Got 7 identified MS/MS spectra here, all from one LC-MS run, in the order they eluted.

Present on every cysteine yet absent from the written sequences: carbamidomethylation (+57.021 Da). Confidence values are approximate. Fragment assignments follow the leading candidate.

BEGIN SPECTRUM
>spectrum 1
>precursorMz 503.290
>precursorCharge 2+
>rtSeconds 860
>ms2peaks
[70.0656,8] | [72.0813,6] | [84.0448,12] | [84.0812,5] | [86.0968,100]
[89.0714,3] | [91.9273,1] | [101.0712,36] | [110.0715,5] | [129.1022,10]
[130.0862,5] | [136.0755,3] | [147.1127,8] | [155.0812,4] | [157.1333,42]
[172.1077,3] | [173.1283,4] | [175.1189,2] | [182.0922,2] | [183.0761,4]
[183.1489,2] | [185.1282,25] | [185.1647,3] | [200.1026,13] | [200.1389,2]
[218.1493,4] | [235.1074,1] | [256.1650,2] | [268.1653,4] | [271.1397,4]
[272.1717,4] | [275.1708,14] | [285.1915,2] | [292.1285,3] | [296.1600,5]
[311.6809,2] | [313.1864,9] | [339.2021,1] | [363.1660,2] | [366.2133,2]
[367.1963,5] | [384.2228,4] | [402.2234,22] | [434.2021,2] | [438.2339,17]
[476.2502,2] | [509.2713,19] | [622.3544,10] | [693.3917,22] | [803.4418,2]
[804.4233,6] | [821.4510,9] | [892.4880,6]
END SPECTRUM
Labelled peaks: {"y1": 147.11, "y2": 218.15, "y3": 275.17, "y4": 438.23, "y5": 509.27, "y6": 622.35, "y6++": 311.68, "y7": 693.39, "y8": 821.45, "y9": 892.49, "b2": 185.13, "b3": 313.19, "b4": 384.22, "y1-H2O": 129.10, "y1-NH3": 130.09, "y2-H2O": 200.14, "y8-NH3": 804.42, "b3-NH3": 296.16, "b4-H2O": 366.21, "b4-NH3": 367.20, "a2": 157.13, "a3": 285.19, "int AQ-CO": 172.11, "int AQ": 200.10, "int AY": 235.11, "int AIA": 256.17, "int AQA": 271.14, "int AYG": 292.13, "int AYGA": 363.17, "immonium Q-NH3": 84.04, "immonium K-NH3": 84.08, "immonium L/I": 86.10, "immonium Q": 101.07, "immonium Y": 136.08}
Suggested sequence: LAQAIAYGAK (firm, 99%)
Protein match: Threonine synthase (thrC, F4LVW5)

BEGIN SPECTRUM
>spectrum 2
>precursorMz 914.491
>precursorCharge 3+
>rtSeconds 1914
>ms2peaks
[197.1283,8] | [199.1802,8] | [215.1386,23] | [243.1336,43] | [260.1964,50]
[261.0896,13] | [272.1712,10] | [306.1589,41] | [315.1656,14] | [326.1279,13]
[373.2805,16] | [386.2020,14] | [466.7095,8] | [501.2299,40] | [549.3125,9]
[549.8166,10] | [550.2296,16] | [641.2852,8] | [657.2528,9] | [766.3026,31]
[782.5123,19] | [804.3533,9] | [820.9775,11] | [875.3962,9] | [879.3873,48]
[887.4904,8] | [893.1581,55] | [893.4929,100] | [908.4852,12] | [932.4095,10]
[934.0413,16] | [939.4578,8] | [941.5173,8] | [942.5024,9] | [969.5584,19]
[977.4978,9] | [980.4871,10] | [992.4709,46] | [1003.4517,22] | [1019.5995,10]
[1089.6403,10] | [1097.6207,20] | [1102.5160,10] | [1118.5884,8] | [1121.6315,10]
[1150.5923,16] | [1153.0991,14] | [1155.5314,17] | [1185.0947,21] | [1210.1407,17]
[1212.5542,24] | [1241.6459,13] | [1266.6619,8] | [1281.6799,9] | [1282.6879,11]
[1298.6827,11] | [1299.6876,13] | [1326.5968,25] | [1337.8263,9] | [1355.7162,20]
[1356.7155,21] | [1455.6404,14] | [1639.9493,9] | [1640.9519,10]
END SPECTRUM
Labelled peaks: {"y2": 260.20, "y3": 373.28, "y7": 782.51, "y12": 1337.83, "y15": 1639.95, "y18++": 934.04, "y19++": 969.56, "b3": 315.17, "b4": 386.20, "b5": 501.23, "b8": 804.35, "b9": 875.40, "b10": 932.41, "b10++": 466.71, "b11": 1003.45, "b12": 1102.52, "b20++": 980.49, "b24++": 1185.09, "b25++": 1241.65, "y26-NH3++": 1298.68, "b7-CH4SO": 641.29, "b11-CH4SO": 939.46, "precursor-CH4SO+++": 893.16, "precursor-H2O+++": 908.49, "precursor-CH4SO+++ 13C": 893.49, "y15 13C": 1640.95}
Suggested sequence: KGEADGM[+15.9949]VAGAVNSTANTLRPALQILK (good, 90%)
Protein match: Phosphate acetyltransferase (pta, O52593)

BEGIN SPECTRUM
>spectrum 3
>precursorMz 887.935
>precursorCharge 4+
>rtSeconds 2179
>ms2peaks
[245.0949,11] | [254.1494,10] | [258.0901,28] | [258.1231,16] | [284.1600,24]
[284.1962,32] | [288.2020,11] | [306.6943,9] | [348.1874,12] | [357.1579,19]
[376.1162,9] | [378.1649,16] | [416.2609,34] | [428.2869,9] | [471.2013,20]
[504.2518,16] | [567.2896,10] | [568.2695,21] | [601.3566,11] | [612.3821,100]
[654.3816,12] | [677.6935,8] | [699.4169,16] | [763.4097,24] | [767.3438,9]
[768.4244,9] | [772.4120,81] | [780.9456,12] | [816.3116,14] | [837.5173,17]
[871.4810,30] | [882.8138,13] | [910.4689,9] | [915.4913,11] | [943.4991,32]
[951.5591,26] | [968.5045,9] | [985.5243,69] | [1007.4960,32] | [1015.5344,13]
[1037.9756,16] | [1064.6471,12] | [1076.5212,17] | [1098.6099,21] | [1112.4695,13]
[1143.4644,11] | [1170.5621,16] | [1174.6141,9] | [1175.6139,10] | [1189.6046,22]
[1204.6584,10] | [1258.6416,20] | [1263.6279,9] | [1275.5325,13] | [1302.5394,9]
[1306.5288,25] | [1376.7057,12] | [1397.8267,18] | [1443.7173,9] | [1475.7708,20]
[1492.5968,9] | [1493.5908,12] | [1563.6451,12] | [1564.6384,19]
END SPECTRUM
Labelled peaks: {"y2": 288.20, "y4": 416.26, "y6": 612.38, "y6++": 306.69, "y7": 772.41, "y8": 871.48, "y9": 985.52, "y10": 1098.61, "y11": 1258.64, "y13": 1443.72, "b13": 1376.71, "b14": 1475.77, "y9-NH3": 968.50, "b3-H2O": 284.16, "int PVG": 254.15, "int VPC": 357.16, "int PCVN": 471.20}
Suggested sequence: TTVSTAFNKPLSEVPCVNCGQCINVCPVGALR (good, 90%)
Protein match: Hydrogenase, Fe-only (Cthe_0342, A3DCA1)

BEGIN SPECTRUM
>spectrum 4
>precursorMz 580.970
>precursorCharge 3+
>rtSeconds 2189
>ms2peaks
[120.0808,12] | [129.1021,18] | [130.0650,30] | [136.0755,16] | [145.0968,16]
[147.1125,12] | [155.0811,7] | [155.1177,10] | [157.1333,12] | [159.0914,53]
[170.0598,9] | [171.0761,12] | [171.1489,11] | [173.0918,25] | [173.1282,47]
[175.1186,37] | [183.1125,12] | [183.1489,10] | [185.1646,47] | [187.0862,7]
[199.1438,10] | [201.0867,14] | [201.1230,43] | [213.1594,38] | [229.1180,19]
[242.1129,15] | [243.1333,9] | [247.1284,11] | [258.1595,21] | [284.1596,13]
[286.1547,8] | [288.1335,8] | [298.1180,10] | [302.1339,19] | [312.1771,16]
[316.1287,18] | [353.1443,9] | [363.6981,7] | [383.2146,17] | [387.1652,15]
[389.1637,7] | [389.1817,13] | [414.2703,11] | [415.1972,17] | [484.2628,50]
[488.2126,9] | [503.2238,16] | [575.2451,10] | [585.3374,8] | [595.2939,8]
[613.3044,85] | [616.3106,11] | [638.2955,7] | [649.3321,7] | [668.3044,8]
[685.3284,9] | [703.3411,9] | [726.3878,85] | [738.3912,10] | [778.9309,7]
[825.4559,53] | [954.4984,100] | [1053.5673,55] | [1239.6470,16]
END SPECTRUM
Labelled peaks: {"y1": 175.12, "y2": 312.18, "y3": 383.21, "y4": 484.26, "y5": 613.30, "y6": 726.39, "y6++": 363.70, "y7": 825.46, "y8": 954.50, "y9": 1053.57, "y10": 1239.65, "b2": 201.12, "y5-H2O": 595.29, "b2-H2O": 183.11, "b3-H2O": 284.16, "a2": 173.13, "int TA-CO": 145.10, "int TA-H2O": 155.08, "int TA": 173.09, "int VI-CO": 185.16, "int AE": 201.09, "int VI": 213.16, "int VE": 229.12, "int IE": 243.13, "int WV-CO": 258.16, "int WV": 286.15, "int EW-CO": 288.13, "int EW-H2O": 298.12, "int TAE": 302.13, "int EW": 316.13, "int AEW": 387.17, "int STAE": 389.16, "int EWV": 415.20, "int TAEW": 488.21, "immonium W": 159.09}
Suggested sequence: LSTAEWVEVIETAHR (firm, 99%)
Protein match: 5-amino-6-(D-ribitylamino)uracil--L-tyrosine 4-hydroxyphenyl transferase (cofH, A0A842YMB6)

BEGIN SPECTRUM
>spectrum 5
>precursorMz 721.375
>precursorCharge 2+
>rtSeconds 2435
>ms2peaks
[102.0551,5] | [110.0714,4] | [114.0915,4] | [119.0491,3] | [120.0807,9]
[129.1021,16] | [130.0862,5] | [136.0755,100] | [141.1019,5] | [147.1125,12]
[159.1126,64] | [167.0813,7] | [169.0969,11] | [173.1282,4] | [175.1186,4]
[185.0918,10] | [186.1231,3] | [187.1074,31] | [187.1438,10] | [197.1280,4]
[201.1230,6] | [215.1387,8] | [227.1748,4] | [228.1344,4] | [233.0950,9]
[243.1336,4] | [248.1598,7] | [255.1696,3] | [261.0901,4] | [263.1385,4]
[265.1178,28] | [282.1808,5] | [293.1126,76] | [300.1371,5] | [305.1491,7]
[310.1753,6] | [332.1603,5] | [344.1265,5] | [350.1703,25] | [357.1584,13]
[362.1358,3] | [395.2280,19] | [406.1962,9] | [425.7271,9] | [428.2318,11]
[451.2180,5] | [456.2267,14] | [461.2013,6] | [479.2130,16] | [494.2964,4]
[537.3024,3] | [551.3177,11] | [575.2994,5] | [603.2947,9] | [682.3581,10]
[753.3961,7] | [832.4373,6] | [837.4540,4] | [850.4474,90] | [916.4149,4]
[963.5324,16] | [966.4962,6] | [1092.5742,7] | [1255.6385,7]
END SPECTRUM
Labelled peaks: {"y1": 147.11, "y2": 248.16, "y3": 395.23, "y4": 494.30, "y5": 551.32, "y6": 682.36, "y7": 753.40, "y8": 850.45, "y8++": 425.73, "y9": 963.53, "y10": 1092.57, "y11": 1255.64, "b2": 187.11, "b3": 350.17, "b4": 479.21, "y1-H2O": 129.10, "y1-NH3": 130.09, "y8-H2O": 832.44, "b2-H2O": 169.10, "b3-H2O": 332.16, "b4-H2O": 461.20, "a2": 159.11, "a4": 451.22, "int EL-CO": 215.14, "int EL": 243.13, "int VY": 263.14, "int YE-CO": 265.12, "int LPA": 282.18, "int YE": 293.11, "int PAM": 300.14, "int PAMG": 357.16, "int YEL": 406.20, "int PAMGV": 456.23, "int PAMGVF": 603.29, "immonium E": 102.06, "immonium F": 120.08, "immonium Y": 136.08}
Suggested sequence: SVYELPAMGVFTK (firm, 99%)
Protein match: Putative creatinine amidohydrolase (Cst_c10320, L7VIX2)

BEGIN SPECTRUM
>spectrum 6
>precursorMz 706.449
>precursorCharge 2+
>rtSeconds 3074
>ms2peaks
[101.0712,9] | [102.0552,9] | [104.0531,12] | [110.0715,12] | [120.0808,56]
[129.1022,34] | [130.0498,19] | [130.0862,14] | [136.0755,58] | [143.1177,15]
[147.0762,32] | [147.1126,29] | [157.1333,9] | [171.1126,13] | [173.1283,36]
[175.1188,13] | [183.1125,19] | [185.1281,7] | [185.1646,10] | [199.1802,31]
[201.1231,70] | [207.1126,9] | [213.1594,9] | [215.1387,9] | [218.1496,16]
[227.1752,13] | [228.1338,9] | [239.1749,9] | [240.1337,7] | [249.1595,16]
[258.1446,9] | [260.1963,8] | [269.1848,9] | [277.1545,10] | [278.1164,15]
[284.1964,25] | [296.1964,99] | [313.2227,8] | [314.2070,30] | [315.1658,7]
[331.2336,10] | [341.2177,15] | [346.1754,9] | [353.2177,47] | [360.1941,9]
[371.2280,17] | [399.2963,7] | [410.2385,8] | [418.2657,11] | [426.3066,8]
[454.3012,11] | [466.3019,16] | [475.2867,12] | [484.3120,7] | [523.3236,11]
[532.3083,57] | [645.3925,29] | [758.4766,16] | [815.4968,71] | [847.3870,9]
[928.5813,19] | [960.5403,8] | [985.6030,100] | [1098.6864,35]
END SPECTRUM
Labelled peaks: {"y1": 147.11, "y2": 218.15, "y3": 331.23, "y4": 418.27, "y5": 475.29, "y6": 532.31, "y7": 645.39, "y8": 758.48, "y9": 815.50, "y10": 928.58, "y11": 985.60, "y12": 1098.69, "b2": 201.12, "b3": 314.21, "b5": 484.31, "y1-H2O": 129.10, "y1-NH3": 130.09, "y3-H2O": 313.22, "y8-NH3++": 371.23, "b2-H2O": 183.11, "b3-H2O": 296.20, "b5-H2O": 466.30, "a2": 173.13, "int IG-CO": 143.12, "int LA-CO": 157.13, "int IG": 171.11, "int LA": 185.13, "int II-CO": 199.18, "int II": 227.18, "int GLG": 228.13, "int GSL-H2O": 240.13, "int GSL": 258.14, "int IIG": 284.20, "int IGGS": 315.17, "int IGLG": 341.22}
Suggested sequence: ISIIGLGLIGGSLAK (firm, 99%)
Protein match: Prephenate dehydrogenase (Cthe_1796, A3DGD8)

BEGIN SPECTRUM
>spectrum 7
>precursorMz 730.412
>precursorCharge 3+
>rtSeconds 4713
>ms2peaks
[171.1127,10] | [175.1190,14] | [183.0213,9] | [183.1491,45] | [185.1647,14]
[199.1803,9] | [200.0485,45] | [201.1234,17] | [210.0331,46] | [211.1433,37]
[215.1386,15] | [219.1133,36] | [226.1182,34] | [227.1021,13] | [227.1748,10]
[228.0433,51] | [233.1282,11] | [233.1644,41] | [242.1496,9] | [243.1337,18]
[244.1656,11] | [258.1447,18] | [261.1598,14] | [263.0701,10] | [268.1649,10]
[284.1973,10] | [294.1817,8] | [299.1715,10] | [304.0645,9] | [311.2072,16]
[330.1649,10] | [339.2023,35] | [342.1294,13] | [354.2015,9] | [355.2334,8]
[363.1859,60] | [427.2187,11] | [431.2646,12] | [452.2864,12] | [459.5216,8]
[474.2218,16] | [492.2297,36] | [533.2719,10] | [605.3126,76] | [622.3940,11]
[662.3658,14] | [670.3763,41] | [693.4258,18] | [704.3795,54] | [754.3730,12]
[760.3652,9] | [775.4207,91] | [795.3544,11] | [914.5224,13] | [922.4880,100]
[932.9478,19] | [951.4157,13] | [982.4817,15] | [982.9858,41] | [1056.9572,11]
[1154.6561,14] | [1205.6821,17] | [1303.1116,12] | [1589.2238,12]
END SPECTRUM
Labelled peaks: {"y3": 363.19, "y4": 492.23, "y5": 605.31, "y6": 704.38, "y7": 775.42, "y8": 922.49, "y11": 1205.68, "b3": 226.12, "b4": 339.20, "b5": 452.29, "b7": 622.39, "b8": 693.43, "b13": 1154.66, "y2-H2O": 258.14, "y4-H2O": 474.22, "a4": 311.21, "int LG": 171.11, "int PL-CO": 183.15, "int LL-CO": 199.18, "int PL": 211.14, "int LE-CO": 215.14, "int FA": 219.11, "int LL": 227.17, "int LF-CO": 233.16, "int GLA": 242.15, "int LE": 243.13, "int LF": 261.16, "int LLG": 284.20, "int GLAG": 299.17, "int LES": 330.16, "int LGLA": 355.23, "int GLLF": 431.26}
Suggested sequence: GAPLLGLAGAYGLLFAVLESEK (firm, 99%)
Protein match: Methylthioribose-1-phosphate isomerase (gcn, B5Y9H1)

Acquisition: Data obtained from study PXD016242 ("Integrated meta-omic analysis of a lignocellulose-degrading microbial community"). Sample conditions: organism: SEM1b microbial consortium (Ruminiclostridium thermocellum, Coprothermobacter proteolyticus, Methanothermobacter thermautotrophicus and others); material: cells from culture; medium: spruce cellulose medium; time: 13 h. The protease used was trypsin. Recorded with HCD fragmentation (instrument: Q Exactive).